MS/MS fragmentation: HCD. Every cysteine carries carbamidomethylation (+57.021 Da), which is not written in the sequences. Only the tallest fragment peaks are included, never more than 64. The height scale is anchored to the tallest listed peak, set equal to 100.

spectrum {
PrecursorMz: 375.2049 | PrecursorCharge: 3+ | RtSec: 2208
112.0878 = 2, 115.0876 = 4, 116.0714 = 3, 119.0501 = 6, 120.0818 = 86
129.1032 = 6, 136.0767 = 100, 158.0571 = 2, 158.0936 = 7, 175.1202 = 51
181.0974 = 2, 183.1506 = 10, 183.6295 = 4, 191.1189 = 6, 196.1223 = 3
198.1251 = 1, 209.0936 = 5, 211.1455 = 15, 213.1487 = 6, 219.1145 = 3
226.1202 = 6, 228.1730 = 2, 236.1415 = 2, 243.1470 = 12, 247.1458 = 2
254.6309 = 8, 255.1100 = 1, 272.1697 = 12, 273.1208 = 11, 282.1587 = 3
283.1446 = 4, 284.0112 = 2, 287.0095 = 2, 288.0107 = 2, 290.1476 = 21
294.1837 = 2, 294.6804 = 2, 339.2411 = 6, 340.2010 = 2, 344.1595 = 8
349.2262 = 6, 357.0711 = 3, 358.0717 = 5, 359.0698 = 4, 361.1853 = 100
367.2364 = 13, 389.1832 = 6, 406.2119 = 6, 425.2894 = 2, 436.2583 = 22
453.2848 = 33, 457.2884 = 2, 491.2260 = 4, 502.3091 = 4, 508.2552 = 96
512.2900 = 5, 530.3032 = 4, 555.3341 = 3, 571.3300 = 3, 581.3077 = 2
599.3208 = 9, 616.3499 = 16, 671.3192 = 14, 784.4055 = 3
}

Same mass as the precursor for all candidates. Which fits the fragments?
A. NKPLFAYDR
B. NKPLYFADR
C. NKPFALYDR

B, that is, NKPLYFADR. Matched b and y ions stand at 7 for A, 12 for B and 5 for C.

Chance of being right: 99%
Annotated peaks:
Imm-Y 136.08
y3 361.19
y4 508.26
Imm-F 120.08
y1 175.12
b4 453.28
b4-NH3 436.26
y2 290.15
b5 616.35
internal PL 211.15
y5 671.32
b2 243.15
y2-NH3 273.12
internal PL-CO 183.15
b5-NH3 599.32
y4^2+ 254.63
y3-NH3 344.16
y1-NH3 158.09
b2-NH3 226.12
internal KPL 339.24
internal FA-CO 191.12
y4-NH3 491.23
internal KPLY 502.31
y6 784.41
internal FA 219.11
Imm-R-NH3 112.09
y3^2+ 181.10
b3 340.20
a4 425.29